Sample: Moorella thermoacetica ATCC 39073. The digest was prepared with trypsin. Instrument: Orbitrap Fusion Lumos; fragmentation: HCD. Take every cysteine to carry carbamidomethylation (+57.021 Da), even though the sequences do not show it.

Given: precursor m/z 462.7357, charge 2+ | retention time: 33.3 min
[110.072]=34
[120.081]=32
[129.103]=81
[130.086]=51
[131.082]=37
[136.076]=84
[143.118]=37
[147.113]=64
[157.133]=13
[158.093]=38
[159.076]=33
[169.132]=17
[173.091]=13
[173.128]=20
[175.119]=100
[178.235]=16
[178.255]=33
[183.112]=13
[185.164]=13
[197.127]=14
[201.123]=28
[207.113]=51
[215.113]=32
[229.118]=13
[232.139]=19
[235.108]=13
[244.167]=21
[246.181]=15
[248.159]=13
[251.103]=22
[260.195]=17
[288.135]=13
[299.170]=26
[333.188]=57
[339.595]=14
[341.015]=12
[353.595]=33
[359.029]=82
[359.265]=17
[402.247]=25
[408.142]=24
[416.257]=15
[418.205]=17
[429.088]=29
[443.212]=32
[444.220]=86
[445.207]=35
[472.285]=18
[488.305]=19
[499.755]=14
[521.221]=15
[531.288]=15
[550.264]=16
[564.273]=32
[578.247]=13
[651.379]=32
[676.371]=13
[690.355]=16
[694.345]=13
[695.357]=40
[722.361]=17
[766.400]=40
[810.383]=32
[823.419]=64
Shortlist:
- TGDYELVK - 99%
Mods: none
Formula: C41H65N9O15
Calculated monoisotopic mass: 923.4600 Da
Intensity explained: 30%
Bonds covered: 7 of 7
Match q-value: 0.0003
Species: Neomoorella thermoacetica
Peak annotations:
y1: 147.113
y2: 246.181
y3: 359.265
y4: 488.305
y5: 651.379
y6: 766.400
y7: 823.419
b2: 159.076
y1-H2O: 129.103
y1-NH3: 130.086
a2: 131.082
internal DYE: 408.142
internal DYEL: 521.221
imm Y: 136.076